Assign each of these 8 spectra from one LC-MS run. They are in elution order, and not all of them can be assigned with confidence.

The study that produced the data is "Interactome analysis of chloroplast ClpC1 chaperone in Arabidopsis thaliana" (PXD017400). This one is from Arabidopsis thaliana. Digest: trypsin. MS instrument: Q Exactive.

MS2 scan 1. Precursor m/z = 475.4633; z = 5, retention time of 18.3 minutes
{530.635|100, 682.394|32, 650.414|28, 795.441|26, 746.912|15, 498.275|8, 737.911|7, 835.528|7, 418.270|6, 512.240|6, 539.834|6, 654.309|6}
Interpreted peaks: 418.270 [y7++], 498.275 [y13+++], 512.240 [int. PEGID], 530.635 [y14+++], 539.834 [y9++], 650.414 [y5], 654.309 [b7-NH3], 682.394 [y12++], 737.911 [y13-H2O++], 746.912 [y13++], 795.441 [y14++], 835.528 [y7]
Interpretation: EGQSIGVIPEGIDKN[Deamidated]GKPHKLR
Certainty: 85%

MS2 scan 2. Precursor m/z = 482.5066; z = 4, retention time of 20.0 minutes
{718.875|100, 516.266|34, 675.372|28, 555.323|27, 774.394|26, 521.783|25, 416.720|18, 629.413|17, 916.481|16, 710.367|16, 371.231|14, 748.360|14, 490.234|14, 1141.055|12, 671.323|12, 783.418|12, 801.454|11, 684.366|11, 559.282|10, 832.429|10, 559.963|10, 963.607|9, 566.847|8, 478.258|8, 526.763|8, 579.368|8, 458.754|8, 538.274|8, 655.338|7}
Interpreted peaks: 458.754 [y8++], 559.282 [b5-H2O], 629.413 [y5], 675.372 [y12++], 710.367 [y13-NH3++], 718.875 [y13++], 774.394 [y14-NH3++], 801.454 [y7], 916.481 [y8]
Interpretation: FLTQSGTFKDGDLRVNK selected as M+1
Certainty: 85%

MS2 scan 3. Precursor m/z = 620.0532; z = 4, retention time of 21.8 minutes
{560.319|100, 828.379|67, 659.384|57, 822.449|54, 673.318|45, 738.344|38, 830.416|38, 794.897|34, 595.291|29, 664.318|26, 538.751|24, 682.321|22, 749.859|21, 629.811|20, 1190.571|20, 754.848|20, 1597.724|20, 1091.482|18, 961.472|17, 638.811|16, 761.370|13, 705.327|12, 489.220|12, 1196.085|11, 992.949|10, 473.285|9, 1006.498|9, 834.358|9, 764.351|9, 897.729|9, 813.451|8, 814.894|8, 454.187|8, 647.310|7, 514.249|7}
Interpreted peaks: 473.285 [y4], 489.220 [b10++], 538.751 [b11++], 560.319 [y5], 595.291 [b12++], 629.811 [b13-H2O++], 638.811 [b13++], 659.384 [y6], 673.318 [b14-H2O++], 682.321 [b14++], 754.848 [b15-H2O++], 822.449 [y7], 828.379 [b16++]
Interpretation: APM[Oxidation]GTGTHHAVLSSYEYVSQGLR
Certainty: 85%

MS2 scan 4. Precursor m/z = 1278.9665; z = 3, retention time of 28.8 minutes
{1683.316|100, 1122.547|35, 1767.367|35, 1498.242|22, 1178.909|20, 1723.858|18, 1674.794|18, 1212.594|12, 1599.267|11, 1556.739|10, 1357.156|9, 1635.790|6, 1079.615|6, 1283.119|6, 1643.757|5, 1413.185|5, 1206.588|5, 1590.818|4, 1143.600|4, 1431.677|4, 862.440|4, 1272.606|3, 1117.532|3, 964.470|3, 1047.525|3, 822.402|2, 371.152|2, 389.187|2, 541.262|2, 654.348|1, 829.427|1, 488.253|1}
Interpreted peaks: 541.262 [int. PASDGL], 822.402 [b9-H2O], 862.440 [y15++], 1047.525 [b20-H2O++], 1079.615 [y9], 1283.119 [y22++], 1413.185 [y24++], 1498.242 [y26++], 1599.267 [y28++], 1674.794 [y30-NH3++], 1683.316 [y30++], 1723.858 [y15], 1767.367 [y32++]
Interpretation: ISTPAPASDGLLFTEQDRPN[Deamidated]GQAC[Carbamidomethyl]LDTKEFNILSK
Certainty: 60%

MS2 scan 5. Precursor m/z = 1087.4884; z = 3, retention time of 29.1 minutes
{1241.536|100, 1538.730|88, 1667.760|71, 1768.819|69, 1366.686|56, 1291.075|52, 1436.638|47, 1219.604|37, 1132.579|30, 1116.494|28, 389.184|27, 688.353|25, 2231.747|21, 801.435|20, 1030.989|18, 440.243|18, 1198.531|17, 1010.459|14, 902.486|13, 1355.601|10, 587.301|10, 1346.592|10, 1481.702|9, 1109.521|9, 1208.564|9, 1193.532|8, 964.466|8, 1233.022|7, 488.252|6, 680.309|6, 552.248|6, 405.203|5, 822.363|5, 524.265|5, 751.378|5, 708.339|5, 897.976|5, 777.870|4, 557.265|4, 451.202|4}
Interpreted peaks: 389.184 [b3], 440.243 [y4], 451.202 [int. C[Propionamide]LY], 552.248 [b4], 587.301 [y5], 680.309 [b5], 688.353 [y6], 801.435 [y7], 902.486 [y8], 1116.494 [y21++], 1132.579 [y10], 1219.604 [y11], 1233.022 [y23-NH3++], 1241.536 [y23++], 1291.075 [y24++], 1346.592 [y25-NH3++], 1366.686 [y12], 1436.638 [y26++], 1481.702 [y13], 1538.730 [y14], 1667.760 [y15], 1768.819 [y16]
Interpretation: TC[Propionamide]LYQVSYGDGSFTEGDFSTETLTFHGAR
Certainty: 70%

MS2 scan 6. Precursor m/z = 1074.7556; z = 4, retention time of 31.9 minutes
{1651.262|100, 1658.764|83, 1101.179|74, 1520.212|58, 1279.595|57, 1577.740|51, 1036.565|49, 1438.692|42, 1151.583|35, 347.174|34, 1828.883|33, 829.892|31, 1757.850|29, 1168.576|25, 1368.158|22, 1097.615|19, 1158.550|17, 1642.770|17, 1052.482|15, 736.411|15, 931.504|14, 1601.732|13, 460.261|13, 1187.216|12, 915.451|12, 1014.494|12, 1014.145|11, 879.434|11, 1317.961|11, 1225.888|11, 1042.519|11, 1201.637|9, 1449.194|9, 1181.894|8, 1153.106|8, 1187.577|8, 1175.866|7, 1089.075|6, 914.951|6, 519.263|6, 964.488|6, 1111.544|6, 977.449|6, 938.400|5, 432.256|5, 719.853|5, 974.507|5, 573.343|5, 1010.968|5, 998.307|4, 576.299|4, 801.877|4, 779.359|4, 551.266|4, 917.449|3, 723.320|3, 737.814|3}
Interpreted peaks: 347.174 [b3], 460.261 [b4], 573.343 [y4], 576.299 [y9++], 719.853 [y12++], 736.411 [y5], 829.892 [y14++], 879.434 [y15++], 914.951 [y16++], 915.451 [y16++ M+1], 964.488 [y17++], 1036.565 [y8], 1042.519 [y19++], 1101.179 [y30+++], 1151.583 [y9], 1168.576 [y21++], 1279.595 [y35+++], 1368.158 [y25++], 1438.692 [y12], 1520.212 [y28++], 1577.740 [y29++], 1601.732 [y13], 1642.770 [y30-NH3++], 1651.262 [y30++], 1658.764 [y14], 1757.850 [y15], 1828.883 [y16]
Interpretation: AFQLYDSGIFDGSC[Carbamidomethyl]GTQLDHGVVAVGYGTEN[Deamidated]GKDYWIVR
Certainty: 90%

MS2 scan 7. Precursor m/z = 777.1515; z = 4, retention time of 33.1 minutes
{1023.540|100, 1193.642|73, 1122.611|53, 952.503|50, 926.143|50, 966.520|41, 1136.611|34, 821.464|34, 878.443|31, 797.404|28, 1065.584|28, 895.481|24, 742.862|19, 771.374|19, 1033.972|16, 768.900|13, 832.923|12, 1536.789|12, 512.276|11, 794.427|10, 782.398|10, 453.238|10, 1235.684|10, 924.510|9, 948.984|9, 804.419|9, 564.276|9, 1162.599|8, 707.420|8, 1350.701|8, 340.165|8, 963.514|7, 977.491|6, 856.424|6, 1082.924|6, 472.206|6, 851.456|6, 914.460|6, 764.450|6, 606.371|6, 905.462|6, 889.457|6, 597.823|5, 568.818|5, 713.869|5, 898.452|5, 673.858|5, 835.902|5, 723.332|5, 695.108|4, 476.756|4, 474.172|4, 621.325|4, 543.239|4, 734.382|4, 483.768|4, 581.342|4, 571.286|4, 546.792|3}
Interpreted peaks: 476.756 [y7++], 512.276 [y8++], 581.342 [int. PQNLK], 606.371 [y4], 707.420 [y5], 768.900 [y13++], 782.398 [b7], 797.404 [y14++], 821.464 [y6], 832.923 [y15++], 898.452 [b17-H2O++], 926.143 [y25+++], 952.503 [y7], 977.491 [y18++], 1023.540 [y8], 1122.611 [y9], 1162.599 [y21++], 1193.642 [y10], 1536.789 [y13]
Interpretation: SLEPQNLKELTSTAGEDVAVAMNTFVK[Carbamidomethyl]R
Certainty: 40%

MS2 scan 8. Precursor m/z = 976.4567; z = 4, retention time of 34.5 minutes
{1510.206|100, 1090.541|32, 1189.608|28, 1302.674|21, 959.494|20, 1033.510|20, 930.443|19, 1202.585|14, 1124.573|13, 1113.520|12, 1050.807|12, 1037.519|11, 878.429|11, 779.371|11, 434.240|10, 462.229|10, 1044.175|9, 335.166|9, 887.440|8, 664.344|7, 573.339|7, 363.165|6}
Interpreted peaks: 363.165 [b4-H2O], 462.229 [b5-H2O], 573.339 [y4], 959.494 [y7], 1090.541 [y8], 1189.608 [y9], 1302.674 [y10], 1510.206 [y24++]
Interpretation: EGPPVFEQPEMTYEKLMEYGNMLVMEQENVK[Carbamidomethyl]R
Certainty: 30%